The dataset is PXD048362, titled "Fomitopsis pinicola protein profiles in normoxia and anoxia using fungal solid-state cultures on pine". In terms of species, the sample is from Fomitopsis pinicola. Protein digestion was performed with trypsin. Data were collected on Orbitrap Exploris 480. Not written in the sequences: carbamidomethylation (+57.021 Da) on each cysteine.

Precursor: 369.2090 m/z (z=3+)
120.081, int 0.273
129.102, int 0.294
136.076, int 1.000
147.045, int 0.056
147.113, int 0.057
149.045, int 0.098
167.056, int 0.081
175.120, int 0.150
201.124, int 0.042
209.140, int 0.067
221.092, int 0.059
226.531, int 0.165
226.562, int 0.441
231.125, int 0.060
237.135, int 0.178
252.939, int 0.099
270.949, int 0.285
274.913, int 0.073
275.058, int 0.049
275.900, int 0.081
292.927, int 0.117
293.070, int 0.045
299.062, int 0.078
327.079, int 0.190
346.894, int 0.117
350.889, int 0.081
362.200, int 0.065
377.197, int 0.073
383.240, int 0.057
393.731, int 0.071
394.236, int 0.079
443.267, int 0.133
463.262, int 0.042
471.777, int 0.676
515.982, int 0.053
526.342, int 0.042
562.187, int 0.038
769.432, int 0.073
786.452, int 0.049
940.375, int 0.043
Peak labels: 136.08 = imm Y | 175.12 = y1 | 221.09 = b2 | 393.73 = y6²⁺ | 443.27 = y7²⁺ | 463.26 = y8-NH3²⁺ | 471.78 = y8²⁺ | 526.34 = y4-NH3 | 769.43 = y6-NH3 | 786.45 = y6
Putative IDs:
1. YGVNEVLRR	0.98
Mods: none | Calculated monoisotopic mass: 1104.6040 Da | Explained intensity: 40% | Backbone bonds with an ion: 4 of 8 | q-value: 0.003 | Precursor neutral mass: 1104.605 Da | Order not shown by the fragments: N4-R8